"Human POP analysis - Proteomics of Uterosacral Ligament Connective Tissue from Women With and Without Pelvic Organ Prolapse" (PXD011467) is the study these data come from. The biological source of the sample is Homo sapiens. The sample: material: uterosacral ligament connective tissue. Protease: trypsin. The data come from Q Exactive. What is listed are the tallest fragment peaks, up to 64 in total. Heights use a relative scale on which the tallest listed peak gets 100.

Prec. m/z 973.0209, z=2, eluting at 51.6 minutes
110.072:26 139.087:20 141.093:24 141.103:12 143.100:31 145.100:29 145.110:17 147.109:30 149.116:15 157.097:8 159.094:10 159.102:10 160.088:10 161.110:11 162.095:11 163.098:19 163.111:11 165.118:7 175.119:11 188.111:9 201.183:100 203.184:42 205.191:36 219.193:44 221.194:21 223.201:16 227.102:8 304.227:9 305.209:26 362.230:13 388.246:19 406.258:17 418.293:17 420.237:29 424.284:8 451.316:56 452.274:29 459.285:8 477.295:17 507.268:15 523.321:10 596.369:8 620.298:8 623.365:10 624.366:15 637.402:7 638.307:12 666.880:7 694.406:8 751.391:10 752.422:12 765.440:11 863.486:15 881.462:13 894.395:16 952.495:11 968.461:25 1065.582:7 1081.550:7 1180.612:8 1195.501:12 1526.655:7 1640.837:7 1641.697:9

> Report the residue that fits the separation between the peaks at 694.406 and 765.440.
With a residue mass of 71.037, alanine (A) matches the gap of 71.034.

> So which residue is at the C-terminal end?
Lysine, written K.

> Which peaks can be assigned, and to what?
305.209 = tag ion, 406.258 = b1, 451.316 = y1, 459.285 = b2-H2O, 477.295 = b2, 596.369 = a3, 623.365 = y3, 624.366 = b3, 694.406 = y4, 752.422 = b4, 765.440 = y5, 881.462 = b5, 952.495 = b6, 1065.582 = b7, 1180.612 = b8

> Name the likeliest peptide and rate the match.
[iTRAQ8plex]-TAFQEALDAAGDK[iTRAQ8plex] (confident)
Likely co-fragmented peptide: [iTRAQ8plex]-DSMIWDC[Carbamidomethyl]TC[Carbamidomethyl]IGAGR/2 at m/z 973.44, with 175.119 = y1, 507.268 = b2, 638.307 = b3, 751.391 = b4, 894.395 = y8, 1195.501 = y10, 1526.655 = y13